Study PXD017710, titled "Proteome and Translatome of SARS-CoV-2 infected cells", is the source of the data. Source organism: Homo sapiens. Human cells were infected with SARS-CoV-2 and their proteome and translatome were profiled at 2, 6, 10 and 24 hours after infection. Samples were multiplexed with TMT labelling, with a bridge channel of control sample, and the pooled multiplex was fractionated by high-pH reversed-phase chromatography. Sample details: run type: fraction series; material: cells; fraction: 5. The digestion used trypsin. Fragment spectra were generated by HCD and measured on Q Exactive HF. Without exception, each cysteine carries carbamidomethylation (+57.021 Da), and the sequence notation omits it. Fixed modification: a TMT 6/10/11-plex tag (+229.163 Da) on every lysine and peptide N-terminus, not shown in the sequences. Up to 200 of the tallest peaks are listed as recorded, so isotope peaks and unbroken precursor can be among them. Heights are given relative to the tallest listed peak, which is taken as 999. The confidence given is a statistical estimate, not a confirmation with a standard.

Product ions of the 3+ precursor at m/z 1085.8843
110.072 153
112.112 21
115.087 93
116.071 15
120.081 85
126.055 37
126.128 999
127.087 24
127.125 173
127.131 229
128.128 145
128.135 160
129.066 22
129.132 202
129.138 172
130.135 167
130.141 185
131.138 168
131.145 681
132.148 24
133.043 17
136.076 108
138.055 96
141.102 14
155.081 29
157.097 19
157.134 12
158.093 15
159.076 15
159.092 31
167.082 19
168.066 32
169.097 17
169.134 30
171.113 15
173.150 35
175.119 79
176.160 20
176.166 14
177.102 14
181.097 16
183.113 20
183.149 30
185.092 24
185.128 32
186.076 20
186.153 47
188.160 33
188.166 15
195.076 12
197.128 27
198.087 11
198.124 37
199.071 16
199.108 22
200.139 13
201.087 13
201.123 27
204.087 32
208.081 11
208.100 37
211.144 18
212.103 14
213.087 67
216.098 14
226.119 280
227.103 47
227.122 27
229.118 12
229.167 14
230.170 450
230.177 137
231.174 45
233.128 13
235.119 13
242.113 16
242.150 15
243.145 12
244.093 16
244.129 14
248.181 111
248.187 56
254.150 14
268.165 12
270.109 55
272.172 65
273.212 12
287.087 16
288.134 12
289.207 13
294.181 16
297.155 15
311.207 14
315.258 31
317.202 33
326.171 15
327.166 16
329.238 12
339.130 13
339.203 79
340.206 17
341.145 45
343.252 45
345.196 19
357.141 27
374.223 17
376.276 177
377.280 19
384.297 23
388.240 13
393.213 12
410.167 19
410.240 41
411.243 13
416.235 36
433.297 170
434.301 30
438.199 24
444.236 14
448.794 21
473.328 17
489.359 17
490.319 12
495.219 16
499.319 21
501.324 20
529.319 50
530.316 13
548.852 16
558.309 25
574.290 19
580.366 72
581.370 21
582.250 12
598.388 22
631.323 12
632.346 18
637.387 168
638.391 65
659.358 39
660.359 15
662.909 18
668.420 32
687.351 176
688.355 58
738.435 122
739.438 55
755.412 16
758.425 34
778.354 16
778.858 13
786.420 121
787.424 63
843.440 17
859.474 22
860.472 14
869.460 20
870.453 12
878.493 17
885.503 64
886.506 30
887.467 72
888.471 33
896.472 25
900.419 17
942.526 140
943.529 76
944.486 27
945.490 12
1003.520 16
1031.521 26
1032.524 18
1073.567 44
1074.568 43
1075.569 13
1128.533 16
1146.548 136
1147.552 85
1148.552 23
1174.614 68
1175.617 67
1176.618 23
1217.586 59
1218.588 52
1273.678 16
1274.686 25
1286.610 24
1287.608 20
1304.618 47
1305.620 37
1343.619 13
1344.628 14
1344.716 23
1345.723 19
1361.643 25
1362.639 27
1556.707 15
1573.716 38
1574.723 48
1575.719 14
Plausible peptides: {"SGPSEVTGSDASGPDPQLAVTMGFTGFGK": "very strong, 99%"}
Share of listed intensity explained: 69%; Bond coverage: 24 of 28; Measured neutral mass: 3254.631 Da
Ion assignments: 120.081 is imm(F); 126.128 is tag reporter; 127.125 is tag reporter; 127.131 is tag reporter; 128.128 is tag reporter; 128.135 is tag reporter; 129.132 is tag reporter; 129.138 is tag reporter; 130.135 is tag reporter; 130.141 is tag reporter; 131.138 is tag reporter; 131.145 is tag reporter; 132.148 is tag reporter 13C; 198.087 is internal-ASG-H2O; 216.098 is internal-ASG; 230.170 is tag ion; 231.174 is tag ion 13C; 242.113 is internal-GPS; 270.109 is internal-GPD; 289.207 is a1+; 317.202 is b1+; 339.203 is internal-PQL; 340.206 is internal-PQL 13C; 341.145 is internal-DPQ; 357.141 is internal-SGPD; 374.223 is b2+; 376.276 is y1+; 377.280 is y1+ 13C; 410.240 is internal-PQLA; 411.243 is internal-PQLA 13C; 433.297 is y2+; 434.301 is y2+ 13C; 438.199 is internal-PDPQ; 530.316 is a4+; 558.309 is b4+; 580.366 is y3+; 581.370 is y3+ 13C; 637.387 is y4+; 638.391 is y4+ 13C; 659.358 is a5+; 660.359 is a5+ 13C; 687.351 is b5+; 688.355 is b5+ 13C; 738.435 is y5+; 739.438 is y5+ 13C; 758.425 is a6+; 786.420 is b6+; 787.424 is b6+ 13C; 859.474 is a7+; 860.472 is a7+ 13C; 869.460 is b7-H2O+; 885.503 is y6+; 886.506 is y6+ 13C; 887.467 is b7+; 888.471 is b7+ 13C; 942.526 is y7+; 943.529 is y7+ 13C; 944.486 is b8+; 945.490 is b8+ 13C; 1003.520 is a9+; 1031.521 is b9+; 1032.524 is b9+ 13C; 1073.567 is y8+; 1074.568 is y8+ 13C; 1075.569 is y8+ 13C2; 1128.533 is b10-H2O+; 1146.548 is b10+; 1147.552 is b10+ 13C; 1148.552 is b10+ 13C2; 1174.614 is y9+; 1175.617 is y9+ 13C; 1176.618 is y9+ 13C2; 1217.586 is b11+; 1218.588 is b11+ 13C; 1273.678 is y10+; 1286.610 is b12-H2O+; 1287.608 is b12-H2O+ 13C; 1304.618 is b12+; 1305.620 is b12+ 13C; 1343.619 is b13-H2O+; 1344.628 is b13-H2O+ 13C; 1344.716 is y11+; 1345.723 is y11+ 13C; 1361.643 is b13+; 1362.639 is b13+ 13C; 1573.716 is b15+; 1574.723 is b15+ 13C; 1575.719 is b15+ 13C2